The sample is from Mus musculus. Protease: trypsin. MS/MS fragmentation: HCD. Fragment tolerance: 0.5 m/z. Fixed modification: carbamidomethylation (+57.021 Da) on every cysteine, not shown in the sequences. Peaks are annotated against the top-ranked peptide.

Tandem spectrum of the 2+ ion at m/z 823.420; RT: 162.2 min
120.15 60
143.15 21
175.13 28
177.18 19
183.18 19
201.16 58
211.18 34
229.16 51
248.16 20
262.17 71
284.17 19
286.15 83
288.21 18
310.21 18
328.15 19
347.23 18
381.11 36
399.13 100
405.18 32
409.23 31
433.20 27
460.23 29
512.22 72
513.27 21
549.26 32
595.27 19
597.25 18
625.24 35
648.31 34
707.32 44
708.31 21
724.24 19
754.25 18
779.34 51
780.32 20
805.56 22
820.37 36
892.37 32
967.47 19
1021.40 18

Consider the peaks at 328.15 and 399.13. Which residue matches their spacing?
A gap of 70.98 fits alanine (A), residue mass 71.04.

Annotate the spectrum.
175.13 y1+ | 288.21 y2+ | 549.26 y4+ | 648.31 y5+ | 779.34 y6+ | 892.37 y7+ | 1021.40 y8+ | 328.15 b3+ | 399.13 b4+ | 512.22 b5+ | 625.24 b6+ | 754.25 b7+ | 310.21 b3-H2O+ | 381.11 b4-H2O+ | 597.25 a6+ | 513.27 b5+ isotope | 780.32 y6+ isotope

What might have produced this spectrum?
[Gln->pyro-Glu]-QESALIELMVCTIR
Certainty: 0.99

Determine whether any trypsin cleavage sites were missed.
Missed cleavages: none.

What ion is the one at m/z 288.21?
The ion observed at m/z 288.21 is y2+. It represents the last 2 residues (IR), charge 1+.

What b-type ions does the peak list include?
b3, b4, b5, b6 and b7.